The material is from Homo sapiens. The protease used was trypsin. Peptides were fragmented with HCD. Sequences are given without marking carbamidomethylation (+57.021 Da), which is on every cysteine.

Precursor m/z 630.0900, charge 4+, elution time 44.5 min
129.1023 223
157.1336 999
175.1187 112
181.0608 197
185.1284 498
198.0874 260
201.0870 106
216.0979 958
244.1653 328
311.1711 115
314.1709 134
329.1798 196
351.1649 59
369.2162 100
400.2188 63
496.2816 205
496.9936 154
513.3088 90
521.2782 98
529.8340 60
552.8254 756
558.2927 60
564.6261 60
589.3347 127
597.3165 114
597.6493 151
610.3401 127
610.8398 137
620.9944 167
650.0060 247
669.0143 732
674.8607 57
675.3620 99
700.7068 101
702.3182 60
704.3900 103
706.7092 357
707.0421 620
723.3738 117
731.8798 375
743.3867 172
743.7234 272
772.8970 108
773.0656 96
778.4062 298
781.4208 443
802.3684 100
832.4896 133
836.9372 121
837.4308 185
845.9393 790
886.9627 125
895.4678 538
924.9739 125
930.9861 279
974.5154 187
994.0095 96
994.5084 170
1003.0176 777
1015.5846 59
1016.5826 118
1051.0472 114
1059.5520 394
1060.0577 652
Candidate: ALSQLGSAVEVNEDIPPRRYFR, 90%
Modifications: none; Calculated mass: 2516.3136 Da; Precursor error: +6.9 ppm; Protein: STAM-binding protein (STAMBP, O95630); Protein positions: 17-38; Species: Homo sapiens; Measured neutral mass: 2516.331 Da
Marked peaks:
y1 +R 175.1187
y7^2+ 496.2816
y8^2+ +I 552.8254
y9^2+ +D 610.3401
y10^2+ +E 674.8607
y11^2+ +N 731.8798
y12^2+ +V 781.4208
y12^3+ 521.2782
y13^2+ +E 845.9393
y14^2+ +V 895.4678
y14^3+ 597.3165
y15^2+ +A 930.9861
y15^3+ 620.9944
y16^2+ +S 974.5154
y16^3+ 650.0060
y17^2+ +G 1003.0176
y17^3+ 669.0143
y18^2+ +L 1059.5520
y18^3+ 706.7092
y20^3+ +SQ 778.4062
b2 +AL 185.1284
b4 +SQ 400.2188
b5 +L 513.3088
y11-NH3^2+ 723.3738
y12-NH3^2+ 772.8970
y13-H2O^2+ 836.9372
y13-NH3^2+ 837.4308
y14-NH3^2+ 886.9627
y17-H2O^2+ 994.0095
y17-NH3^2+ 994.5084
y18-NH3^2+ 1051.0472
a2 157.1336
a3 244.1653
int. SQ-H2O 198.0874
int. SQ 216.0979
int. LSQ-H2O 311.1711
int. LSQ 329.1798
y14^3+ isotope 597.6493
y9^2+ isotope 610.8398
y18^3+ isotope 707.0421
y18^2+ isotope 1060.0577